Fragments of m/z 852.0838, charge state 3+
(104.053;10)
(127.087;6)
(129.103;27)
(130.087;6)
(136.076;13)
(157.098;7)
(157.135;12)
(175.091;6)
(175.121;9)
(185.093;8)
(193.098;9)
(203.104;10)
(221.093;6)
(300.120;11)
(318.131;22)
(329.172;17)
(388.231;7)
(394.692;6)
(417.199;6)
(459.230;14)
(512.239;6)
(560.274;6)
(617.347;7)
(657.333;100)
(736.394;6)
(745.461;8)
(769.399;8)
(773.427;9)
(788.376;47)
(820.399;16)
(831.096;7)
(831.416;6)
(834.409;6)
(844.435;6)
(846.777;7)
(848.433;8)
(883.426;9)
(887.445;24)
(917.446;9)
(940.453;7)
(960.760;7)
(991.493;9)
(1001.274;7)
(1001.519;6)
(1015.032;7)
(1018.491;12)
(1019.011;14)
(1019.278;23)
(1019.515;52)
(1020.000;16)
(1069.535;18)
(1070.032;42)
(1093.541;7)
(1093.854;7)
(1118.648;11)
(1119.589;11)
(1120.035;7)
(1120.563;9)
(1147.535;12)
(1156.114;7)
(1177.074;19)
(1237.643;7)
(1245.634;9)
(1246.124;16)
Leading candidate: TTDVTGTITLPEGVEMVMPGDNVR with a sodium ion in place of a proton (+21.982 Da) (unlocalised)
Chance of being right: 90%
Fragment annotation:
(104.053;10) "Imm-M"
(127.087;6) "unassigned"
(129.103;27) "int. GV-CO"
(130.087;6) "unassigned"
(136.076;13) "unassigned"
(157.098;7) "int. GV"
(157.135;12) "unassigned"
(175.091;6) "unassigned"
(175.121;9) "y(1)+"
(185.093;8) "b(2)-H2O+"
(193.098;9) "unassigned"
(203.104;10) "b(2)+"
(221.093;6) "unassigned"
(300.120;11) "b(3)-H2O+"
(318.131;22) "b(3)+"
(329.172;17) "y(6)++"
(388.231;7) "y(3)+"
(394.692;6) "y(7)++"
(417.199;6) "b(4)+"
(459.230;14) "int. VEMV"
(512.239;6) "unassigned"
(560.274;6) "y(5)+"
(617.347;7) "unassigned"
(657.333;100) "y(6)+"
(736.394;6) "unassigned"
(745.461;8) "unassigned"
(769.399;8) "unassigned"
(773.427;9) "unassigned"
(788.376;47) "y(7)+"
(820.399;16) "unassigned"
(831.096;7) "unassigned"
(831.416;6) "unassigned"
(834.409;6) "unassigned"
(844.435;6) "unassigned"
(846.777;7) "unassigned"
(848.433;8) "unassigned"
(883.426;9) "y(16)++"
(887.445;24) "y(8)+"
(917.446;9) "unassigned"
(940.453;7) "unassigned"
(960.760;7) "unassigned"
(991.493;9) "unassigned"
(1001.274;7) "unassigned"
(1001.519;6) "unassigned"
(1015.032;7) "unassigned"
(1018.491;12) "y(9)+"
(1019.011;14) "y(19)++"
(1019.278;23) "unassigned"
(1019.515;52) "unassigned"
(1020.000;16) "unassigned"
(1069.535;18) "y(20)++"
(1070.032;42) "y(20)++ M+1"
(1093.541;7) "unassigned"
(1093.854;7) "unassigned"
(1118.648;11) "unassigned"
(1119.589;11) "unassigned"
(1120.035;7) "unassigned"
(1120.563;9) "unassigned"
(1147.535;12) "y(10)+"
(1156.114;7) "unassigned"
(1177.074;19) "unassigned"
(1237.643;7) "unassigned"
(1245.634;9) "unassigned"
(1246.124;16) "unassigned"

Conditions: The biological material was derived from Desulfofundulus sp. TPOSR. Conditions of this sample: strain: TPOSR (DSM 110707); genome: GCF_011393055.1; material: cells; treatment: lactate (20 mM) as electron donor; time: mid-exponential phase. The digesting enzyme was trypsin. Data were collected with HCD fragmentation on Orbitrap Exploris 480.